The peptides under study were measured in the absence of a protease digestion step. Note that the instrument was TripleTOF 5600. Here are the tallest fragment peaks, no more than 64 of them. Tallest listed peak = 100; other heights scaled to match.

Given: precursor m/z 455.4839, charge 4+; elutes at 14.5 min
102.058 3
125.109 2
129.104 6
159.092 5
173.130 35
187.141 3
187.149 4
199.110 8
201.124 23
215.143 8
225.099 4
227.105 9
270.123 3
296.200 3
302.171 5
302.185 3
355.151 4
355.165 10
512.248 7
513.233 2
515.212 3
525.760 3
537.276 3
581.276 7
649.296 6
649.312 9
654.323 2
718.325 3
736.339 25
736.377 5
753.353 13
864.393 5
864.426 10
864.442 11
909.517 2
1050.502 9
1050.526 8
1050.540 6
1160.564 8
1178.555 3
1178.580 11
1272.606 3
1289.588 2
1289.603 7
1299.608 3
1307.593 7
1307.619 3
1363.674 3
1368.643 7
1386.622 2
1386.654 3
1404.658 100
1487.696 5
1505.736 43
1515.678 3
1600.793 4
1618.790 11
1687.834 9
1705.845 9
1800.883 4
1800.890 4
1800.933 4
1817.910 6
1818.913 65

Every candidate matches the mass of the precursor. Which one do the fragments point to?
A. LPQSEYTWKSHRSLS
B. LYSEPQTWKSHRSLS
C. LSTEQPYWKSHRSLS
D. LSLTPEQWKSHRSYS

(D)

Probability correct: 99%
Peak annotations: {"102.058": "E immonium", "159.092": "W immonium", "173.130": "a2", "187.141": "LT-CO internal", "199.110": "TP internal", "201.124": "b2", "215.143": "LT internal", "225.099": "SH internal", "227.105": "PE internal", "296.200": "b3-H2O", "302.171": "SLT internal", "355.165": "PEQ internal", "512.248": "y4", "525.760": "y8^2", "581.276": "y9-NH3^2", "649.312": "y5", "654.323": "b11^2", "718.325": "y6-H2O", "736.339": "y6", "753.353": "y12^2", "864.426": "y7", "1050.502": "y8", "1160.564": "y9-H2O", "1178.580": "y9", "1289.603": "y10-H2O", "1307.619": "y10", "1386.654": "y11-H2O", "1404.658": "y11", "1487.696": "y12-H2O", "1505.736": "y12", "1600.793": "y13-H2O", "1618.790": "y13", "1687.834": "y14-H2O", "1705.845": "y14", "1818.913": "parent"}